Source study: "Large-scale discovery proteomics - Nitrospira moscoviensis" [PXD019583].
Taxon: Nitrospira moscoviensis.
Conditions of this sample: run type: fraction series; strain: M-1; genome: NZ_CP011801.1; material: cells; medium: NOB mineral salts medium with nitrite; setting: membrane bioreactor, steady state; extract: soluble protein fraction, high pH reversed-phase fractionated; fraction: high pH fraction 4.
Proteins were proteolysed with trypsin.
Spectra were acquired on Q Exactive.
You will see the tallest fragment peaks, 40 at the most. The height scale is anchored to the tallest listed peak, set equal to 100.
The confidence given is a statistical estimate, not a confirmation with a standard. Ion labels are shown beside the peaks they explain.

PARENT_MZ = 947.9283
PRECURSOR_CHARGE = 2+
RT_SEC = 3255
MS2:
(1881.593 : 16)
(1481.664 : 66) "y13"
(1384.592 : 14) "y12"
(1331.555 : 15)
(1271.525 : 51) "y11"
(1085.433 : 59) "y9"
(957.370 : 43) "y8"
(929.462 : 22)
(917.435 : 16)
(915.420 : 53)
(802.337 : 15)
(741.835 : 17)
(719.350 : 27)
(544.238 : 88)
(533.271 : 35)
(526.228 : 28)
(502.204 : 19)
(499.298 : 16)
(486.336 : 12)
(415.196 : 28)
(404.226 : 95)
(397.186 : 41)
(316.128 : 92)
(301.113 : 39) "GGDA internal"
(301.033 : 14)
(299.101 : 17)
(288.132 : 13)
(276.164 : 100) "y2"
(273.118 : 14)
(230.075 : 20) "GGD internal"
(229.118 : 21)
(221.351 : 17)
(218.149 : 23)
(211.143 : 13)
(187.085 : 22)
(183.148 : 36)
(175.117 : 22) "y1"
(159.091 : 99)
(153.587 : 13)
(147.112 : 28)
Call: IGGDAPISVQSMC(+57.02)STDTR (0.90)
Modifications: carbamidomethylation on C13 | Cleavages seen: 7 of 17 | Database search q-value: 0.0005 | Neutral mass: 1893.842 Da